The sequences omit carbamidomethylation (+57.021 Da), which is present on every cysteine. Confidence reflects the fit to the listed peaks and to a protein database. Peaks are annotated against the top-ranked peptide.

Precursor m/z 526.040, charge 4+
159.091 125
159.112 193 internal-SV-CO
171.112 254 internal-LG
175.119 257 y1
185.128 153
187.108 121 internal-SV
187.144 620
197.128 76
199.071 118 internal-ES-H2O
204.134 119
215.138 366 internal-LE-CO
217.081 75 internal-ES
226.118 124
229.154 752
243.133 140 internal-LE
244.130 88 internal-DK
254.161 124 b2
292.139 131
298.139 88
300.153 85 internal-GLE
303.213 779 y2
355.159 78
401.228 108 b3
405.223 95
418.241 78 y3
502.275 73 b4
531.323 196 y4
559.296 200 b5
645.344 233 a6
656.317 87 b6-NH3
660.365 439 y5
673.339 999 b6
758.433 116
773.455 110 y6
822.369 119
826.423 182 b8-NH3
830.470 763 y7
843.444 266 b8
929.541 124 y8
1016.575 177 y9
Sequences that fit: {"RPFTGNLGLESVGIELDKR": "99%"}
Mods: none | Calculated mass: 2100.1328 Da | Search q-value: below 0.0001 | From protein: Dihydrolipoyl dehydrogenase (dldh, Q803L1) | Location: 314-332 | Organism: Danio rerio | Neutral mass: 2100.131 Da | Order not fixed by the main ion series: R1-P2, L7-G8, L9-E10

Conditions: Derived from Danio rerio. Proteomics of 6 day old zebrafish larvae comparing a stable C9orf72 knockdown line (C9-miR, synthetic miRNA) with wild-type siblings. The study asks how reduced C9orf72 function alters the larval proteome in an ALS/FTD model. Larvae lysed, TCA/acetone precipitation, urea, DTT reduction, iodoacetamide alkylation, trypsin digestion, C18 ZipTip cleanup; Easy-nLC II nanoLC on C18 column coupled to Q Exactive, data-dependent top17, 140 min gradient. Sample conditions: material: whole larvae; time: 6 days post fertilization. Enzymatic digestion was performed using trypsin. MS used: Q Exactive.